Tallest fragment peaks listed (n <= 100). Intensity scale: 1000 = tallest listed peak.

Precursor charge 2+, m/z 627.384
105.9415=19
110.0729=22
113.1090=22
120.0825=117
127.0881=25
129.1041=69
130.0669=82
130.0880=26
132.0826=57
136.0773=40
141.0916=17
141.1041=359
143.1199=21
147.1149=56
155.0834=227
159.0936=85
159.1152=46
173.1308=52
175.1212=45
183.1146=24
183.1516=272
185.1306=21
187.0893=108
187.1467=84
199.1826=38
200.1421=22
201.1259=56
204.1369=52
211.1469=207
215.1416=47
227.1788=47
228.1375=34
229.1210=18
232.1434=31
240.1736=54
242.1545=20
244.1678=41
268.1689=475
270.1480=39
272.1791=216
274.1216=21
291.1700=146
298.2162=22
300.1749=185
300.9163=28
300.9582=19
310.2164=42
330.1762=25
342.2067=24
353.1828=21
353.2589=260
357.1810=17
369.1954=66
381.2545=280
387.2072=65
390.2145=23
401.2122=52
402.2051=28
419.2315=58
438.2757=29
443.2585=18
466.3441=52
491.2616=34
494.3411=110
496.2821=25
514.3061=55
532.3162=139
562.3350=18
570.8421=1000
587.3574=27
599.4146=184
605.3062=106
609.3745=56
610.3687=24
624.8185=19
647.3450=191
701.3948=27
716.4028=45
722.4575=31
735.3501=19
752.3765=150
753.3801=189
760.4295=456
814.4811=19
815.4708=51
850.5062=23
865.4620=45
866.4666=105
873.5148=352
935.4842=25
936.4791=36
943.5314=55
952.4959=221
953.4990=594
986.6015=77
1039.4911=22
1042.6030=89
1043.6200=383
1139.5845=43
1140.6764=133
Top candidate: IPGLILDLQSGK
Reliability: very strong
Modified residues: none | Chemical formula: C57H100N14O17 | Calculated monoisotopic mass: 1252.7391 Da | Intensity explained: 55% | Cleavages seen: 11 of 11 | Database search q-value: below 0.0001 | Protein match: Ribosomal RNA small subunit methyltransferase I (rsmI, A0A9Q3XS98) | Residues: 75-86
Explained peaks: 127.0881 (int PG-CO), 129.1041 (y1-H2O), 130.0880 (y1-NH3), 147.1149 (y1), 155.0834 (int PG), 183.1516 (a2), 199.1826 (int LI-CO), 201.1259 (int LD-CO), 204.1369 (y2), 211.1469 (b2), 227.1788 (int LI), 229.1210 (int LD), 240.1736 (a3), 242.1545 (int LQ), 268.1689 (b3), 291.1700 (y3), 342.2067 (int ILD), 353.2589 (a4), 357.1810 (int DLQ), 381.2545 (b4), 402.2051 (y4-NH3), 419.2315 (y4), 466.3441 (a5), 494.3411 (b5), 514.3061 (y5-H2O), 532.3162 (y5), 570.8421 (y11²⁺), 647.3450 (y6), 722.4575 (b7), 760.4295 (y7), 873.5148 (y8), 986.6015 (y9), 1043.6200 (y10), 1140.6764 (y11)
Probable second peptide in the scan: LWSLFNTTNR, 2+, precursor 626.33. Ions: 175.1212 (y1), 300.1749 (b2), 387.2072 (b3), 390.2145 (y3), 491.2616 (y4), 605.3062 (y5), 752.3765 (y6), 865.4620 (y7), 952.4959 (y8)

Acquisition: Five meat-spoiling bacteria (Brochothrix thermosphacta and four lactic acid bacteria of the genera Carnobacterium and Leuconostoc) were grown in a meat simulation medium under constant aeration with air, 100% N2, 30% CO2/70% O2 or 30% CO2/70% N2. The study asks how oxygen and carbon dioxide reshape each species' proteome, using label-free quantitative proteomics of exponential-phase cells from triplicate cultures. Sample conditions: material: bacterial cells; medium: meat simulation medium; time: exponential growth phase. Digested with trypsin. Mass spectrometer: Q Exactive HF-X. Fragmentation method: HCD.